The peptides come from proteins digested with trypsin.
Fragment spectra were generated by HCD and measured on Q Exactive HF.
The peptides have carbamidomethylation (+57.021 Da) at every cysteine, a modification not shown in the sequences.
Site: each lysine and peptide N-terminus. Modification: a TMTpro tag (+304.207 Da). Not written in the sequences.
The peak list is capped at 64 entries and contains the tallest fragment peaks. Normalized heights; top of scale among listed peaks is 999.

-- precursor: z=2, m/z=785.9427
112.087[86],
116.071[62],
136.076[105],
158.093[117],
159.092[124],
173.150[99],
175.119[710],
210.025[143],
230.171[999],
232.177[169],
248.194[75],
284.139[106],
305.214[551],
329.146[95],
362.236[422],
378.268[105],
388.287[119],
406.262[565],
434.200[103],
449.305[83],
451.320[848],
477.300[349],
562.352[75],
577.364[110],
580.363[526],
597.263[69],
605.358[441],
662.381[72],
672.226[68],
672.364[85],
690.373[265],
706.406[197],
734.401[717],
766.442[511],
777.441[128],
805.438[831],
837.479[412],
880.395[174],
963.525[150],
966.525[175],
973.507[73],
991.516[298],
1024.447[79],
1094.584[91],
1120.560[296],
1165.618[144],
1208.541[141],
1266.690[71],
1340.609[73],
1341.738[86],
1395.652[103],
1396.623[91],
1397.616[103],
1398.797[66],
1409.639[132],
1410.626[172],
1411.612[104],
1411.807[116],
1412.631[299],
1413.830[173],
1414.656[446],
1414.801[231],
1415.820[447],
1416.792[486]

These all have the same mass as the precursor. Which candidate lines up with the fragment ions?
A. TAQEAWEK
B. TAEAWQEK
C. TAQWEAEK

A, i.e. TAQEAWEK. Ion types: b and y; matched: 14 for A, 8 for B and 10 for C.

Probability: 0.99
Annotation:
- immonium W, 159.09
- intact tag, 305.21
- AQE internal, 329.15
- a(1), 378.27
- b(1), 406.26
- a(2), 449.31
- y(1), 451.32
- b(2), 477.30
- y(2)-H2O, 562.35
- a(3), 577.36
- y(2), 580.36
- b(3), 605.36
- a(4), 706.41
- b(4), 734.40
- y(3), 766.44
- a(5), 777.44
- b(5), 805.44
- y(4), 837.48
- a(6), 963.53
- y(5), 966.53
- b(6)-H2O, 973.51
- b(6), 991.52
- y(6), 1094.58
- b(7), 1120.56
- y(7), 1165.62
Likely co-fragmented peptide: GPSGSPWYGSDR, charge 2, m/z 785.39; its peaks: y(1) 175.12, y(4) 434.20, y(5) 597.26, b(5) 690.37, y(7) 880.40, y(9) 1024.45, y(11) 1208.54, b(11) 1395.65